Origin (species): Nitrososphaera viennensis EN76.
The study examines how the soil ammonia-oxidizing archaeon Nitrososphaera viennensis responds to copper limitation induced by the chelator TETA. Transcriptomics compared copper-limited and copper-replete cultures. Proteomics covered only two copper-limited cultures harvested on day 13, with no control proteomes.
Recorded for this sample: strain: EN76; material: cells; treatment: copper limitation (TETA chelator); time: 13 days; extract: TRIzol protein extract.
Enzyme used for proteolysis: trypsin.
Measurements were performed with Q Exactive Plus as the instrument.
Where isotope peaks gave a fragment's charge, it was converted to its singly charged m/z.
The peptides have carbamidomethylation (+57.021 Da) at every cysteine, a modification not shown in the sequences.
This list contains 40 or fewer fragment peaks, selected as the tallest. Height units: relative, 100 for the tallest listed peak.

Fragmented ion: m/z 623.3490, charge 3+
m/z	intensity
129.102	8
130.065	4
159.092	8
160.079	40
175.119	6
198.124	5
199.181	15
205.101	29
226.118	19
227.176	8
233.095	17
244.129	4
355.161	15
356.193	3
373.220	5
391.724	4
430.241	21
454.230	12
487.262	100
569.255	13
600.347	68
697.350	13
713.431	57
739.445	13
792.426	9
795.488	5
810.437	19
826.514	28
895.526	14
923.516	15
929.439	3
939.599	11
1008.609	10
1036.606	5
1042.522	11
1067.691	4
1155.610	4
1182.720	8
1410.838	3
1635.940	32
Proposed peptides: {"MTPQEVDKIILIGGPTR": "99%"}
Calculated mass: 1867.0237 Da
Error: +0.8 ppm
Explained intensity: 77%
Cleavages seen: 12 of 16
Measured neutral mass: 1867.025 Da
Order not shown by the fragments: M1-T2, P3-Q4, E5-V6, P15-T16
Peak identities:
y1: 175.119
PQ-CO internal: 198.124
II-CO internal: 199.181
a2: 205.101
PQ internal: 226.118
II internal: 227.176
b2: 233.095
DK internal: 244.129
PQE internal: 355.161
y3-NH3: 356.193
y3: 373.220
y4: 430.241
PQEV internal: 454.230
y5: 487.262
PQEVD internal: 569.255
y6: 600.347
PQEVDK internal: 697.350
y7: 713.431
y8: 826.514
b8: 929.439
y9: 939.599
b9: 1042.522
y10: 1067.691
b10: 1155.610
y11: 1182.720
y13: 1410.838
y15: 1635.940